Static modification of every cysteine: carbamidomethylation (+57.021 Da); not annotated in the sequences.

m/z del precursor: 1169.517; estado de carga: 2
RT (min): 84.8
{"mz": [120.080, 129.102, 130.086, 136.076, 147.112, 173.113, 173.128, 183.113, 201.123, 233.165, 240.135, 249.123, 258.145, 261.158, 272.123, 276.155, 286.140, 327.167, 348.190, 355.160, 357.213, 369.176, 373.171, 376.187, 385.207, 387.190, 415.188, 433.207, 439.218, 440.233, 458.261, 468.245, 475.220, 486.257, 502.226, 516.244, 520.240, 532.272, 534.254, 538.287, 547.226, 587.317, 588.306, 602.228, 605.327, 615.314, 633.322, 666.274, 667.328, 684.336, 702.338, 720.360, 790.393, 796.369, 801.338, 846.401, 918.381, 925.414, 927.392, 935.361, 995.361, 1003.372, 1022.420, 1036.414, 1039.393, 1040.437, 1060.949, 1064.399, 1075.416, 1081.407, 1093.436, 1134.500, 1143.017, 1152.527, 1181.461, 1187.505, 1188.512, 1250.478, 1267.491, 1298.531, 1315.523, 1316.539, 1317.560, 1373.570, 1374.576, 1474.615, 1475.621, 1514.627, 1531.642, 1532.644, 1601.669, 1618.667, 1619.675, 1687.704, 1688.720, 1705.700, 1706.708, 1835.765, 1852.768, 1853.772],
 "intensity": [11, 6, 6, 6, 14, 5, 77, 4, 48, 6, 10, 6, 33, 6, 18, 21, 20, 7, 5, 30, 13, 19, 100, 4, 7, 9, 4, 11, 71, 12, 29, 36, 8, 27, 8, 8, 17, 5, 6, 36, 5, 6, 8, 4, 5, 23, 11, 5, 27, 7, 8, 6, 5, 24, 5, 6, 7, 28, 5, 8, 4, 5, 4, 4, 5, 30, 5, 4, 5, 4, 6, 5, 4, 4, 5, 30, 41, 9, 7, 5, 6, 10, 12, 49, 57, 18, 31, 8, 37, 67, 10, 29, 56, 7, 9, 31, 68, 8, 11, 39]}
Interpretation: TVGDIFSSGTGEFDEEEVYEK (high)
Modifications: none | Elemental formula: C102H148N22O41 | Calculated monoisotopic mass: 2337.0172 Da | Explained intensity: 76% | Residues the ladder does not order: T1-V2
Peaks accounted for: [(373.171, "b4"), (173.128, "a2"), (439.218, "y3"), (1532.644, "y13 iso1"), (1374.576, "y11 iso1"), (1619.675, "y14 iso1"), (1373.570, "y11"), (201.123, "b2"), (1188.512, "y9 iso1"), (1531.642, "y13"), (468.245, "b5-H2O"), (538.287, "y4"), (258.145, "b3"), (1705.700, "y15"), (1475.621, "y12 iso1"), (1040.437, "y8"), (1187.505, "y9"), (355.160, "b4-H2O"), (458.261, "a5"), (1618.667, "y14"), (925.414, "y7"), (667.328, "y5"), (486.257, "b5"), (796.369, "y6"), (615.314, "b6-H2O"), (276.155, "y2"), (286.140, "int GDI"), (1474.615, "y12"), (272.123, "int VGD"), (147.112, "y1"), (633.322, "b6"), (433.207, "int GDIF"), (1852.768, "y16"), (120.080, "imm F"), (1316.539, "y10"), (240.135, "b3-H2O"), (1688.720, "y15-H2O iso1"), (702.338, "b7-H2O"), (385.207, "int VGDI"), (918.381, "y16-NH3^2"), (1687.704, "y15-H2O"), (233.165, "int IF-CO"), (720.360, "b7"), (136.076, "imm Y"), (846.401, "b9-H2O"), (130.086, "y1-NH3"), (261.158, "int IF"), (129.102, "y1-H2O"), (348.190, "int IFS"), (1298.531, "y10-H2O"), (605.327, "a6"), (1060.949, "y19-NH3^2"), (1022.420, "y8-H2O"), (376.187, "int DIF"), (183.113, "b2-H2O")]

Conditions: The sample under study is from Lathyrus oleraceus. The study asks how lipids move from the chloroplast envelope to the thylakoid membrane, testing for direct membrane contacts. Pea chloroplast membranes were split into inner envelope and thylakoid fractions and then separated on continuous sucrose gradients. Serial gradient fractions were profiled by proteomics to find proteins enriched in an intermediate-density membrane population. Recorded for this sample: material: chloroplast membrane fraction; extract: sucrose gradient membrane fraction, in-gel tryptic digest. Enzyme: trypsin. Mass spectrometer: Orbitrap Eclipse.